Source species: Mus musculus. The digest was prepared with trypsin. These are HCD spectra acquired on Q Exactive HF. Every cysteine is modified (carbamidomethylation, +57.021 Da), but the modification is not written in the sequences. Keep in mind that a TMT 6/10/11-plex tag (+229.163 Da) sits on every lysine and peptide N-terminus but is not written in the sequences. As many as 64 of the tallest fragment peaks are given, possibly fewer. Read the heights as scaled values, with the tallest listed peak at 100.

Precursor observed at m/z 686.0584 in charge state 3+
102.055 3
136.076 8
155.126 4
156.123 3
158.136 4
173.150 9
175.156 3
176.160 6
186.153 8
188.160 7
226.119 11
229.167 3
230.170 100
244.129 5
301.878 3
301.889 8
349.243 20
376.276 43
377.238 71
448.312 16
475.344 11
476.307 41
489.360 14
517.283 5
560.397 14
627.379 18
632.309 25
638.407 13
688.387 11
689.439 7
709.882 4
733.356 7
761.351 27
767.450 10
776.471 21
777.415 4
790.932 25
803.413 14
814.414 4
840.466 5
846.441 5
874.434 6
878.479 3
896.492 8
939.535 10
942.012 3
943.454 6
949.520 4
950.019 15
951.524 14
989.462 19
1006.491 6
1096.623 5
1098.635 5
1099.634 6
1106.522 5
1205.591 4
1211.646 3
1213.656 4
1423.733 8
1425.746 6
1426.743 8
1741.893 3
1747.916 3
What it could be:
  FVPDDKEEYVK (confidence 99%)
Modified residues: only the fixed ones
Molecular formula: C87[13C]12H153N16[15N]3O27
Calculated monoisotopic mass: 2055.1497 Da
Matched intensity: 56%
Bond coverage: 9 of 10
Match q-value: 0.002
Protein match: Myosin-6 (Myh6, Q02566)
Position in protein: 38-48
Organism: Mus musculus
Neutral mass: 2055.153 Da
Peptide ends: one end was not made by the enzyme
Fragment assignments: 376.276 is y1 | 475.344 is y2 | 638.407 is y3 | 767.450 is y4 | 896.492 is y5 | 627.379 is y6^2+ | 790.932 is y9^2+ | 840.466 is y10^2+ | 377.238 is b1 | 476.307 is b2 | 688.387 is b4 | 803.413 is b5 | 709.882 is b8^2+ | 878.479 is y5-18 | 349.243 is a1 | 448.312 is a2 | 814.414 is int(PDDKE) | 943.454 is int(PDDKEE) | 102.055 is Imm-E | 136.076 is Imm-Y | 230.170 is whole tag